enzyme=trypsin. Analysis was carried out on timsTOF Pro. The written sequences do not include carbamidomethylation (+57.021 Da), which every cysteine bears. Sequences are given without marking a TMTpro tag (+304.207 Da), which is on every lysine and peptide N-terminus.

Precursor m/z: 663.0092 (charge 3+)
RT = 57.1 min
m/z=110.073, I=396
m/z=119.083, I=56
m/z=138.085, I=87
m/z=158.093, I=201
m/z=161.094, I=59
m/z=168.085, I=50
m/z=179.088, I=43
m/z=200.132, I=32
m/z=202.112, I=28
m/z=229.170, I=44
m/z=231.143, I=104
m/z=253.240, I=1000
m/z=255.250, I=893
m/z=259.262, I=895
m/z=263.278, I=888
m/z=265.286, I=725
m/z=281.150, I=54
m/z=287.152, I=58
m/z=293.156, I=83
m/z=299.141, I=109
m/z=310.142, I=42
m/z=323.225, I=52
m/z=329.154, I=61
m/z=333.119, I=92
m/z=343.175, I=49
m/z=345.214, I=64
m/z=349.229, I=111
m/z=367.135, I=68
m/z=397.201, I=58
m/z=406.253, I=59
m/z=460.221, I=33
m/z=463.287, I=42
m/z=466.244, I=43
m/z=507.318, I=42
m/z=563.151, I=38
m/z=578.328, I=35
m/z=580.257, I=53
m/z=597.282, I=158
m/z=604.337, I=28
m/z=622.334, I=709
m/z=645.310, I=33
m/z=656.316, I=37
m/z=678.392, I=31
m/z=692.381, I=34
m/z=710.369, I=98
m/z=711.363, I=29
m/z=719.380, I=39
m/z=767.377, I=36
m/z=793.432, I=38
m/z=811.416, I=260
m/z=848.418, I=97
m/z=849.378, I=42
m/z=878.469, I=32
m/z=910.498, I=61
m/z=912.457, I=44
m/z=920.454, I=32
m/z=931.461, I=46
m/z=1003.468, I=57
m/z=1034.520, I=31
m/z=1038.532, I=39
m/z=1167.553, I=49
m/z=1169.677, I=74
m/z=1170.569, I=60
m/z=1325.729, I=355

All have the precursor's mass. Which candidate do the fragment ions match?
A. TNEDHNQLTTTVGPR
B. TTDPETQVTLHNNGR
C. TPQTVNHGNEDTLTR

B; TTDPETQVTLHNNGR.

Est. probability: 99%
Peaks accounted for: 622.334: b3, 110.073: immonium H, 811.416: y7, 158.093: y1-17, 597.282: y5, 299.141: y5(2+), 710.369: y6, 848.418: b5, 910.498: y8, 329.154: y3-17, 406.253: b1, 397.201: y7-18(2+), 580.257: y5-17, 931.461: b6-18, 507.318: b2, 719.380: b4, 1038.532: y9, 460.221: y4, 604.337: b3-18